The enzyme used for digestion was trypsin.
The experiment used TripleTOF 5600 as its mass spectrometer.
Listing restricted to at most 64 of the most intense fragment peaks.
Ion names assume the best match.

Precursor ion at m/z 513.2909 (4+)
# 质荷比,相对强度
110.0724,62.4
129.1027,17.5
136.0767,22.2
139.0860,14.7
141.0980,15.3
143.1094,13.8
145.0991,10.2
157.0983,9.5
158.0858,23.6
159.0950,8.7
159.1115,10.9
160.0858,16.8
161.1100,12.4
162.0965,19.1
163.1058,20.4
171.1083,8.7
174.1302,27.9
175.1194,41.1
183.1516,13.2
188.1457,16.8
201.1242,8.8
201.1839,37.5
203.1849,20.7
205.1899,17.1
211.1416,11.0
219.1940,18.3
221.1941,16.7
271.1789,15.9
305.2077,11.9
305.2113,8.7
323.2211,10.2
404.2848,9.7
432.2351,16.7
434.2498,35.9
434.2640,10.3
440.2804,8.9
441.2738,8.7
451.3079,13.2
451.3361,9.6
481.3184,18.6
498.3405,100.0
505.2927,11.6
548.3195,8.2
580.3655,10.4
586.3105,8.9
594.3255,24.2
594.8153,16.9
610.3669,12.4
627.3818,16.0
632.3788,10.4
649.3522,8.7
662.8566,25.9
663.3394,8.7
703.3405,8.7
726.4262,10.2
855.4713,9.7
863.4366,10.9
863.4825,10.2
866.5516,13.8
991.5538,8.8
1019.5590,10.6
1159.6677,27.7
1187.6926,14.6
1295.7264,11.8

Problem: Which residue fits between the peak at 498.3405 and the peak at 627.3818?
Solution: The two peaks differ by 129.0413; this matches glutamate (E), residue mass 129.0426.

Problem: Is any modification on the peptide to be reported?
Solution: Yes; an iTRAQ 8-plex tag on the N-terminus and carbamidomethylation on C3.

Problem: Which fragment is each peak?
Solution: 110.0724 is imm. H, 175.1194 is y1, 271.1789 is y2-NH3, 305.2113 is intact tag, 434.2498 is b1, 481.3184 is y4-NH3, 498.3405 is y4, 505.2927 is b2, 594.3255 is b8^2, 610.3669 is y5-NH3, 627.3818 is y5, 662.8566 is b9^2, 1019.5590 is b6, 1187.6926 is y10

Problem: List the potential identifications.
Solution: (itraq8)-EAC(cam)VVRPAHVEPLLR - near certain

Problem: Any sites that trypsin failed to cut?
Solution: None present.

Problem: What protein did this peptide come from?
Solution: Nicotinate phosphoribosyltransferase (NAPRT, A0ABI7VUL0), residues 461 to 475.

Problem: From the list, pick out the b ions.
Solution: b1, b2, b6, b8 and b9.

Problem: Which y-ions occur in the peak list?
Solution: y1, y4, y5 and y10.